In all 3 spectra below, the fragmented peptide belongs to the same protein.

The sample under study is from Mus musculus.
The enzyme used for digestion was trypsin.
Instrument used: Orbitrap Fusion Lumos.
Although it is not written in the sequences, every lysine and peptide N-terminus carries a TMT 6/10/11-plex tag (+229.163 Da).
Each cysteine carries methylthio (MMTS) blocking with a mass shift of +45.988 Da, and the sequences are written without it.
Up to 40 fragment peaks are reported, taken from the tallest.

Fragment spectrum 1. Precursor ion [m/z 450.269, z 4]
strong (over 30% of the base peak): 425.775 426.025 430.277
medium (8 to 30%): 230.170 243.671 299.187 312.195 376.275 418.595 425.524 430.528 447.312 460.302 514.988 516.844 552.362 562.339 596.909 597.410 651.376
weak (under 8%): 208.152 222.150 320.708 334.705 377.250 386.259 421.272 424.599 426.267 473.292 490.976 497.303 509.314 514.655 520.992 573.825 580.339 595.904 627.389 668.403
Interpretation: RGAT[Phospho]AIKDAK
ID confidence: 0.99
Labelled peaks: 376.28 is y1, 447.31 is y2, 562.34 is y3, 460.30 is y4^2, 516.84 is y5^2, 552.36 is y6^2, 222.15 is b2^2, 426.27 is b2-NH3, 497.30 is b3-NH3, 299.19 is b4-H3PO4^2, 668.40 is b5-H3PO4, 334.71 is b5-H3PO4^2, 627.39 is b8-H3PO4^2, 425.78 is p-H3PO4^4, 473.29 is int(KD), 230.17 is tag ion, 426.03 is p-H3PO4^4 M+1

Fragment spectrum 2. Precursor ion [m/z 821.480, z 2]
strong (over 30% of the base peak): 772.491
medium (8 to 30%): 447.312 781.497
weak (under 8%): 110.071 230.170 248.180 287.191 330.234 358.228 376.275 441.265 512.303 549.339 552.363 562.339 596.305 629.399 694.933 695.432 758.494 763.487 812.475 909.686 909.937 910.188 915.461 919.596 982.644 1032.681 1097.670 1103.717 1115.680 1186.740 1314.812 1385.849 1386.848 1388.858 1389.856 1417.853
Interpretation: GAT[Phospho]AIKDAK
ID confidence: 0.99
Labelled peaks: 376.28 is y1, 447.31 is y2, 562.34 is y3, 919.60 is y4, 1032.68 is y5, 1103.72 is y6, 552.36 is y6^2, 287.19 is b1, 358.23 is b2, 629.40 is y8-H3PO4^2, 441.27 is b3-H3PO4, 512.30 is b4-H3PO4, 982.64 is b6-H3PO4, 1097.67 is b7-H3PO4, 549.34 is b7-H3PO4^2, 330.23 is a2, 772.49 is p-H3PO4^2, 812.48 is p-H2O^2, 230.17 is tag ion

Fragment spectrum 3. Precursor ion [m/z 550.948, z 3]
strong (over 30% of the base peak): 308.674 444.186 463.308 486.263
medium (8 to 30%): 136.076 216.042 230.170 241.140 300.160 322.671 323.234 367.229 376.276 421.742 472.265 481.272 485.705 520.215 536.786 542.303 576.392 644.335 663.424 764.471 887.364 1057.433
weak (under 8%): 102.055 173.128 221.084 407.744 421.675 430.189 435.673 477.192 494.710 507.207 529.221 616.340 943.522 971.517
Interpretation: HNYY[Phospho]TSISK
ID confidence: 0.99
Labelled peaks: 376.28 is y1, 463.31 is y2, 576.39 is y3, 663.42 is y4, 764.47 is y5, 367.23 is b1, 481.27 is b2, 241.14 is b2^2, 644.34 is b3, 322.67 is b3^2, 887.36 is b4, 444.19 is b4^2, 494.71 is b5^2, 435.67 is b4-NH3^2, 485.71 is b5-H2O^2, 1057.43 is b6-H2O, 529.22 is b6-H2O^2, 616.34 is a3, 136.08 is immonium Y, 216.04 is immonium Y(ph), 230.17 is tag ion

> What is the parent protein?
Phosphoglycerate mutase 2 (Pgam2, O70250).

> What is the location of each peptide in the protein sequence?
RGATAIKDAK (40-49), GATAIKDAK (41-49), HNYYTSISK (130-138).

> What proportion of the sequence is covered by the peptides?
Together they cover 19 out of 253 residues (8%).